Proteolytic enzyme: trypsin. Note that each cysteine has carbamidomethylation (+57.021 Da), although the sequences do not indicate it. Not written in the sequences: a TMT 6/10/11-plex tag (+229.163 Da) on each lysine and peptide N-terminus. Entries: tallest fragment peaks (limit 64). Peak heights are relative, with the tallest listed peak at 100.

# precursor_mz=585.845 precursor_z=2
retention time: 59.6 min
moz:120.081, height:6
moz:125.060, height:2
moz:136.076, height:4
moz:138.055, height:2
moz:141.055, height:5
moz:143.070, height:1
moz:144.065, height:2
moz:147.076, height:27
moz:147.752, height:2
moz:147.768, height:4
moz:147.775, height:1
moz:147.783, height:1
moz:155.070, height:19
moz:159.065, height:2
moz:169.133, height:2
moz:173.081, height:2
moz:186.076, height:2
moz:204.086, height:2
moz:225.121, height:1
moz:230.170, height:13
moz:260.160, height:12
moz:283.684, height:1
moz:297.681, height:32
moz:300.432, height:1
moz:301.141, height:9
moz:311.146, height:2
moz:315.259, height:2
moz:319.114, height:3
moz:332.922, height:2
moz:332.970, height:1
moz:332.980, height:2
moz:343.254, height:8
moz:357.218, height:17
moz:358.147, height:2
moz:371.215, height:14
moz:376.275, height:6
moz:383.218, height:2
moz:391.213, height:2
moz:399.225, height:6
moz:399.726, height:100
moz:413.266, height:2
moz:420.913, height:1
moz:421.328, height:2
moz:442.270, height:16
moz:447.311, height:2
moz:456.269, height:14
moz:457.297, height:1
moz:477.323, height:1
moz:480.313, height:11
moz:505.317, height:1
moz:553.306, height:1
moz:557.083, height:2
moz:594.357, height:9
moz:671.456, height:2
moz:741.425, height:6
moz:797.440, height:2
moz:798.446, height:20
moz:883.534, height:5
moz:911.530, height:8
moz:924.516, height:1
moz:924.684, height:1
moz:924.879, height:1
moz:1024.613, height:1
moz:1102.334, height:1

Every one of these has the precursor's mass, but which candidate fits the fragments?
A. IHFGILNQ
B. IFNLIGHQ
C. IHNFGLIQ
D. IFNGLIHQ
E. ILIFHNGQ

C

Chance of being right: 0.99
Labelled peaks: 147.076 [y1], 260.160 [y2], 343.254 [b1], 480.313 [b2], 594.357 [b3], 741.425 [b4], 371.215 [b4^2], 798.446 [b5], 399.726 [b5^2], 911.530 [b6], 456.269 [b6^2], 1024.613 [b7], 391.213 [b5-17^2], 315.259 [a1], 883.534 [a6], 120.081 [imm F], 230.170 [whole tag]